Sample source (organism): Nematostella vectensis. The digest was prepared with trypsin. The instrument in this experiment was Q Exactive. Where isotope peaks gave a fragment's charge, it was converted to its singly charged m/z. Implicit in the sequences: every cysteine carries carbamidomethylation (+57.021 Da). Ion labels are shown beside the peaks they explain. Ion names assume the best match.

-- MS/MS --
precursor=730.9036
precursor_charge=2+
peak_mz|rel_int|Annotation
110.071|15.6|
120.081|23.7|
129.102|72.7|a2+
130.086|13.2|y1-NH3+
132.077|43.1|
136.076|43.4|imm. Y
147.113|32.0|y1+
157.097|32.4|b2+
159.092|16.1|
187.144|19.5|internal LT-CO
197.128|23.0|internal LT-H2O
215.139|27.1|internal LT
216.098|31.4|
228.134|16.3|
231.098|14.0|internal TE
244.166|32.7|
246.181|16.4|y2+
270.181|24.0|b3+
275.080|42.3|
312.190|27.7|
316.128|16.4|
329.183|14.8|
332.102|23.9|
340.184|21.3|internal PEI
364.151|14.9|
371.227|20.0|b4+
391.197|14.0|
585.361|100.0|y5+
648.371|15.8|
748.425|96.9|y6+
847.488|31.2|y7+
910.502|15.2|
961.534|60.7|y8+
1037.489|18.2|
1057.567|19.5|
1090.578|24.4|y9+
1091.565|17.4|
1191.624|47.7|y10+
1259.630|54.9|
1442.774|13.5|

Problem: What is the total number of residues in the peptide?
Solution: 13 residues.

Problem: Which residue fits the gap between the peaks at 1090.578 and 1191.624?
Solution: The separation is 101.046, consistent with threonine (T) at residue mass 101.048.

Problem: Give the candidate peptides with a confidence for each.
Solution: GVLTENVYPEIVK
Certainty: very high, 99%

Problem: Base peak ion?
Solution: m/z 585.361 is due to y5+, that is, the last 5 residues (PEIVK), charge 1+.

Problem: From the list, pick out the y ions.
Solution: y1, y2, y5, y6, y7, y8, y9 and y10.

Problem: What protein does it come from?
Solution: Serine/threonine protein phosphatase 2A regulatory subunit (NEMVEDRAFT_v1g159439, A7RJB0), residues 117 to 129.